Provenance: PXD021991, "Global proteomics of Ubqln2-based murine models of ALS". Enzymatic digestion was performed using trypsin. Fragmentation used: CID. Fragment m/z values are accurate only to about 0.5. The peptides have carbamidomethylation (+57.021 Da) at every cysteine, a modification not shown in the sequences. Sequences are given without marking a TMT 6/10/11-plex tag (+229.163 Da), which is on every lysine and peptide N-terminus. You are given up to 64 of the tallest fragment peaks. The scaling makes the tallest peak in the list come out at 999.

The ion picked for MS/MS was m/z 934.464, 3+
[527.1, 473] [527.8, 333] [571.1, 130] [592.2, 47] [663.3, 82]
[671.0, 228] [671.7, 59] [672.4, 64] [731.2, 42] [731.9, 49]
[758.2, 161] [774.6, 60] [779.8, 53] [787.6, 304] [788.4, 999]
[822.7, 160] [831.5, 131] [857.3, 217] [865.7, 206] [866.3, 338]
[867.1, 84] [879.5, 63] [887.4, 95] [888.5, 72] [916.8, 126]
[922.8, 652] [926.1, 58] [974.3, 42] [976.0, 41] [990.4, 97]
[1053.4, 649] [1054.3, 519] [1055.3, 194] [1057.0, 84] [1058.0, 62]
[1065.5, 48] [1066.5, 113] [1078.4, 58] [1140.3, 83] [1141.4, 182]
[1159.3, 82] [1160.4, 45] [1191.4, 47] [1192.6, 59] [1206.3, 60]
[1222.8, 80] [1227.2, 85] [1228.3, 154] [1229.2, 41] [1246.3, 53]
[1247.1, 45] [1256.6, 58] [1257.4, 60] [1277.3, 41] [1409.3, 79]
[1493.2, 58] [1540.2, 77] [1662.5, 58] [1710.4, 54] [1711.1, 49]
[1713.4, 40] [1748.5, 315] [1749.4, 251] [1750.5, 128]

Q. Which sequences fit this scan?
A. QAEDTISNASSQLSSPPTSPQSSPR
ID confidence: firm

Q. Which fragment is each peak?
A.
527.1,y10 2+
571.1,y11 2+ or b9-H2O 2+
671.0,y13 2+ or y6
731.2,b12 2+
758.2,y7
788.4,b13 2+
822.7,b14-H2O 2+ or b14-NH3 2+
831.5,b14 2+
857.3,y17 2+
865.7,b15-H2O 2+
887.4,b6
974.3,b7
1053.4,y10
1054.3,y10 isotope
1057.0,b19-H2O 2+
1066.5,b19 2+
1140.3,y11
1141.4,b9-H2O
1159.3,b9
1160.4,b9 isotope
1222.8,y24 2+
1227.2,y12
1246.3,b10
1256.6,b23-H2O 2+
1748.5,b15
1749.4,b15 isotope

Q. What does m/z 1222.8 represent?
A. The identity of the m/z 1222.8 peak is y24 2+: the last 24 residues (AEDTISNASSQLSSPPTSPQSSPR), charge 2+.

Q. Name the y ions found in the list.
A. y7, y10, y11, y12, y17 and y24.